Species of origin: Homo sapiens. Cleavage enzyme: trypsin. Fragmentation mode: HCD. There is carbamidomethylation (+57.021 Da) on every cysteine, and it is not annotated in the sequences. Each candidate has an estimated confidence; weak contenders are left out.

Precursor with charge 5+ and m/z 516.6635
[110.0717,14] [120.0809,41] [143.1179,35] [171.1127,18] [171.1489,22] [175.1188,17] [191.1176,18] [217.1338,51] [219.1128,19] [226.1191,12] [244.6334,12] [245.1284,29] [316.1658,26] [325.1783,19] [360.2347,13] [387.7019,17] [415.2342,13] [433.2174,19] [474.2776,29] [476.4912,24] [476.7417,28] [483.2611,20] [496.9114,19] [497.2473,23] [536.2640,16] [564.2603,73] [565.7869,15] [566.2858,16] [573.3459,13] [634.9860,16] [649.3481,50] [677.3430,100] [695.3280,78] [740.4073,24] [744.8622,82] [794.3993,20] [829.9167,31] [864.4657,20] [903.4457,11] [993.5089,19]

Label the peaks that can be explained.
b5 (677.3430); y13²⁺ (744.8622); y12²⁺ (695.3280); b4 (564.2603); PF-CO internal (217.1338); a5 (649.3481); imm F (120.0809); AV-CO internal (143.1179); y15²⁺ (829.9167); y4 (474.2776); PF internal (245.1284); PFA internal (316.1658); y13³⁺ 13C (497.2473); y7 (864.4657); y14²⁺ (794.3993); y13³⁺ (496.9114); y8 (993.5089); b3 (433.2174); FA internal (219.1128); AV internal (171.1127); FA-CO internal (191.1176); y1 (175.1188); b6²⁺ (387.7019); y17³⁺ (634.9860); a4 (536.2640); y9²⁺ 13C (566.2858); y9²⁺ (565.7869); imm H (110.0717); y5 (573.3459); y3 (360.2347); PFAV internal (415.2342); y16²⁺ (903.4457)

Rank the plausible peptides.
FREMIPFAVVGSDHEYQVNGKR
Match probability: 0.99

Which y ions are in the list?
y1, y3, y4, y5, y7, y8, y9, y12, y13, y14, y15, y16 and y17.

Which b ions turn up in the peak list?
b3, b4, b5 and b6.